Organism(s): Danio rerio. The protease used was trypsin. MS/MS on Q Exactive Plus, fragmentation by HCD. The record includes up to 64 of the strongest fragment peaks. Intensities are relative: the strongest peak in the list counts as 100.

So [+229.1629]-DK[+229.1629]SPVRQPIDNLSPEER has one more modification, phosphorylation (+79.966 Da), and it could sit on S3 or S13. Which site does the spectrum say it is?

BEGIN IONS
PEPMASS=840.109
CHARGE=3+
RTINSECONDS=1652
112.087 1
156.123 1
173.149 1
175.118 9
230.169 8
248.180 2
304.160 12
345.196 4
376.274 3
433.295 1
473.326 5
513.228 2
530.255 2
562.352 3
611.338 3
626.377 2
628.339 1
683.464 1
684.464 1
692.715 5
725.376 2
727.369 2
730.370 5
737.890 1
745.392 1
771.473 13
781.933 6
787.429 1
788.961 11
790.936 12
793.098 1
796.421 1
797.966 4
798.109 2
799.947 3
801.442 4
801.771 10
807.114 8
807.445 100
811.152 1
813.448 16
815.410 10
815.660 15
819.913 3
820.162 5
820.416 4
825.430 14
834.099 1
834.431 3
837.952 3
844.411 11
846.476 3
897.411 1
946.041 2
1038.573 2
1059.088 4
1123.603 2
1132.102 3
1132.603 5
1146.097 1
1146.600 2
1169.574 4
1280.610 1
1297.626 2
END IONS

Supporting ion data: y6 at 730.370, y14^2 at 825.430 and y7 at 844.411. Fit: S3, not S13. The modified site is S3, giving [+229.1629]-DK[+229.1629]S[+79.9663]PVRQPIDNLSPEER.

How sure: 99%
Ions assigned:
precursor-H3PO4^3	807.45
y14^2	825.43
b3-H3PO4	771.47
y2	304.16
b10-H3PO4^2	788.96
y7	844.41
y1	175.12
whole tag	230.17
y6	730.37
b15-H3PO4^2	1059.09
y10	1169.57
b1	345.20
precursor-NH3^3	834.43
b6^2	611.34
b6-H3PO4^2	562.35
b10^2	837.95
b16-H3PO4^2	1123.60
y16^3	725.38
b7-H3PO4^2	626.38
y12^2	727.37
y4	530.26
y11	1297.63
b13-H3PO4^2	946.04
y4-NH3	513.23
y16-H3PO4^2	1038.57
precursor-H2O^3	834.10
y11-NH3	1280.61
R-NH3 immonium	112.09